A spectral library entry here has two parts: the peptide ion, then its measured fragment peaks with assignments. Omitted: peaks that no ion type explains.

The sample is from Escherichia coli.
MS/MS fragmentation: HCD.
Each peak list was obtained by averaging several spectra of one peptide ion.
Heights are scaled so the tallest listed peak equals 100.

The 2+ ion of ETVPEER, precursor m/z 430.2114
70.066 ... 21 imm(P)
72.081 ... 100 imm(V)
74.061 ... 5 imm(T)
84.045 ... 5 imm(E-H2O)
102.055 ... 7 a1
112.087 ... 3 imm(R-NH3)
158.092 ... 3 y1-NH3
175.119 ... 15 y1
199.108 ... 2 int(PE-CO)
203.102 ... 7 a2
213.087 ... 25 b2-H2O
227.102 ... 3 int(PE)
231.097 ... 9 b2
265.632 ... 64 y4 2+
266.130 ... 6 y4 2+ isotope
304.161 ... 19 y2
312.155 ... 5 b3-H2O
433.204 ... 9 y3
513.230 ... 4 y4-NH3
530.257 ... 74 y4
629.325 ... 9 y5
Confidence: 99%

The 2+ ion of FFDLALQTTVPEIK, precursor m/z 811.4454
120.081 ... 100 imm(F)
129.102 ... 9 y1-H2O
147.113 ... 9 y1
260.197 ... 23 y2
267.149 ... 40 a2
295.144 ... 18 b2
300.155 ... 16 int(DLA)
340.186 ... 12 int(PEI)
410.171 ... 63 b3
447.223 ... 8 int(FDLA)
486.292 ... 93 y4
787.454 ... 19 y7
915.516 ... 16 y8
1028.599 ... 19 y9
1099.629 ... 10 y10
Confidence: 99%

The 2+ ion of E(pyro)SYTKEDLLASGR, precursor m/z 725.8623
102.055 ... 3 imm(E)
136.076 ... 74 imm(Y)
158.093 ... 9 y1-NH3
159.078 ... 4 int(AS)
175.119 ... 25 y1
185.129 ... 5 int(LA)
212.140 ... 5 int(TK-H2O)
230.150 ... 24 int(TK)
232.141 ... 11 y2
237.124 ... 11 int(YT-CO)
265.119 ... 4 int(YT)
302.147 ... 5 y3-NH3
319.172 ... 26 y3
334.140 ... 5 a3
344.122 ... 4 b3-H2O
358.160 ... 3 int(EDL)
359.196 ... 4 int(TKE)
362.136 ... 4 b3
390.211 ... 40 y4
435.186 ... 3 a4
445.172 ... 11 b4-H2O
463.184 ... 17 b4
486.262 ... 4 int(KEDL)
494.776 ... 24 y9 2+
503.294 ... 30 y5
545.301 ... 12 y10 2+
573.266 ... 4 b5-H2O
616.378 ... 50 y6
626.832 ... 5 y11 2+
702.307 ... 5 b6-H2O
716.861 ... 27 prec-H2O 2+
720.322 ... 9 b6
731.406 ... 57 y7
835.345 ... 12 b7
842.438 ... 10 y8-H2O
843.428 ... 4 y8-NH3
860.448 ... 100 y8
988.544 ... 36 y9
1089.585 ... 11 y10
Confidence: 99%

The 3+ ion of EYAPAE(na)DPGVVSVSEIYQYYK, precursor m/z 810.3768
101.071 ... 11 imm(Q)
102.055 ... 9 a1
129.102 ... 18 y1-H2O
130.087 ... 15 y1-NH3
136.076 ... 86 imm(Y)
147.113 ... 26 y1
155.082 ... 14 int(PG)
215.139 ... 15 int(EI-CO)
217.081 ... 11 int(SE)
243.135 ... 16 int(EI)
254.150 ... 13 int(PGV)
265.119 ... 100 a2
275.103 ... 16 b2-H2O
293.113 ... 32 b2
310.176 ... 26 y2
330.167 ... 10 int(SEI)
405.214 ... 6 int(IYQ)
473.239 ... 21 y3
584.271 ... 8 y4-NH3
601.302 ... 7 y4
764.357 ... 14 y5
780.273 ... 11 b7-H2O
798.284 ... 9 b7
934.361 ... 8 b9-H2O
952.377 ... 7 b9
1023.443 ... 5 a10
1051.420 ... 7 b10
1093.523 ... 10 y8
Confidence: 99%

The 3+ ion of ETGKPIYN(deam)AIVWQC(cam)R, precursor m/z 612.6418
136.076 ... 43 imm(Y)
157.133 ... 4 int(AI-CO)
158.092 ... 4 y1-NH3
159.077 ... 5 int(TG)
159.092 ... 24 imm(W)
175.119 ... 21 y1
183.149 ... 13 int(PI-CO)
185.128 ... 3 int(AI)
185.165 ... 11 int(IV-CO)
186.124 ... 14 int(GK)
203.102 ... 3 a2
211.144 ... 8 int(PI)
213.087 ... 3 b2-H2O
213.160 ... 4 int(IV)
258.160 ... 3 int(VW-CO)
279.097 ... 6 int(YN(deam))
286.155 ... 5 int(VW)
300.155 ... 3 int(N(deam)AI)
316.634 ... 6 y4-NH3 2+
318.123 ... 7 y2-NH3
325.148 ... 5 y4 2+
335.149 ... 12 y2
350.134 ... 3 int(YN(deam)A)
374.207 ... 5 int(PIY)
398.204 ... 6 b4-H2O
446.182 ... 7 y3-NH3
489.235 ... 12 int(PIYN(deam))
560.271 ... 11 int(PIYN(deam)A)
608.340 ... 14 b6-H2O
632.261 ... 5 y4-NH3
649.287 ... 100 y4
748.355 ... 81 y5
771.407 ... 4 b7-H2O
861.438 ... 17 y6
886.430 ... 11 b8-H2O
904.440 ... 6 b8
932.477 ... 6 y7
957.466 ... 13 b9-H2O
975.478 ... 24 b9
1047.504 ... 6 y8
1070.549 ... 5 b10-H2O
1088.564 ... 7 b10
Confidence: 99%